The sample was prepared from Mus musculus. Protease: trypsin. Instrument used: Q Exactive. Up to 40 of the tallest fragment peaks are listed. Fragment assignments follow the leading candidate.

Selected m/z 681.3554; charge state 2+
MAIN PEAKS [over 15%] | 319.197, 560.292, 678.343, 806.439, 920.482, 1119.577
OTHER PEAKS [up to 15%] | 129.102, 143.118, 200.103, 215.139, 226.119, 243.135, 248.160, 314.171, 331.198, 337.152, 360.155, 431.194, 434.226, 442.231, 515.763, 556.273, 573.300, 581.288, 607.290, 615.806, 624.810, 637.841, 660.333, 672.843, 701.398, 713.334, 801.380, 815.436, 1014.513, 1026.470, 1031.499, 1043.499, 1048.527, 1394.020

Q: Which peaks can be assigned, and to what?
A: [(248.160, "y2 +KT"), (319.197, "y3 +A"), (434.226, "y4 +D"), (581.288, "y5 +F"), (678.343, "y6 +P"), (806.439, "y7 +K"), (920.482, "y8 +N"), (1048.527, "y9 +Q"), (1119.577, "y10 +A"), (560.292, "y10²⁺"), (624.810, "y11²⁺ +E"), (243.135, "b2 +IE"), (314.171, "b3 +A"), (442.231, "b4 +Q"), (556.273, "b5 +N"), (1043.499, "b9"), (660.333, "y6-H2O"), (1031.499, "y9-NH3"), (515.763, "y9-H2O²⁺"), (615.806, "y11-H2O²⁺"), (215.139, "a2"), (672.843, "precursor-NH3²⁺"), (200.103, "internal-AQ"), (360.155, "internal-PFD"), (431.194, "internal-PFDA")]

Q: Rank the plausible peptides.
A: IEAQNKPFDAKT
Confidence: 99%
Alternatives: none found